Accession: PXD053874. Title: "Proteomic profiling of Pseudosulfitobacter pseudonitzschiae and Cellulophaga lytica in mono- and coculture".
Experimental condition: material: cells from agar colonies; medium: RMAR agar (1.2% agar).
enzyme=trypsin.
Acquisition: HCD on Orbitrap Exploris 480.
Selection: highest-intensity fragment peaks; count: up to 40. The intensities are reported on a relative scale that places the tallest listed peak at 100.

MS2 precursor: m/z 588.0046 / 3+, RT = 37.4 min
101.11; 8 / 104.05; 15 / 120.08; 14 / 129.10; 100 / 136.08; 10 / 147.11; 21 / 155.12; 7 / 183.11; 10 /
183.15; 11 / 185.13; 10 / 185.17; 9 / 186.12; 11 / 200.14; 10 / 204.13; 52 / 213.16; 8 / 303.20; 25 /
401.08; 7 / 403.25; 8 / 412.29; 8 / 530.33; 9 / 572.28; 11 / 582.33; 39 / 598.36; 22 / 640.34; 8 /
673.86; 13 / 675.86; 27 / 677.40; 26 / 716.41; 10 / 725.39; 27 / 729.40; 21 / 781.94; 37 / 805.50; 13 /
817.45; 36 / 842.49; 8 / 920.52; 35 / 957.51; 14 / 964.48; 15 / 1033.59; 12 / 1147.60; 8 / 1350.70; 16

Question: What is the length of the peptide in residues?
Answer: 16 residues.

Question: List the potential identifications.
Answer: KALVADMLDKFNIVGK
Posterior probability: 0.99
Also possible: none found

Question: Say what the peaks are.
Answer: 101.11 is a1, 104.05 is imm(M), 120.08 is imm(F), 129.10 is y1-H2O, 147.11 is y1, 183.11 is b2-NH3, 185.13 is internal AL, 185.17 is internal LV-CO, 186.12 is y2-H2O, 200.14 is b2, 204.13 is y2, 213.16 is internal LV, 303.20 is y3, 403.25 is y7²⁺, 412.29 is b4, 530.33 is y5, 582.33 is p-NH3³⁺, 598.36 is b6, 640.34 is y11²⁺, 673.86 is b12²⁺, 675.86 is y12²⁺, 677.40 is y6, 725.39 is y13²⁺, 729.40 is b7, 781.94 is y14²⁺, 805.50 is y7, 817.45 is y15²⁺, 842.49 is b8, 920.52 is y8, 957.51 is b9, 1350.70 is y12

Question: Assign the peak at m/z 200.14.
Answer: m/z 200.14 is due to b2, that is, the first 2 residues (KA), charge 1+.

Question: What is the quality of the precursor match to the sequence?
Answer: Theoretical m/z = 588.0026, thus error = +3.5 ppm.

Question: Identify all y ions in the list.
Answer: y1, y2, y3, y5, y6, y7, y8, y11, y12, y13, y14 and y15.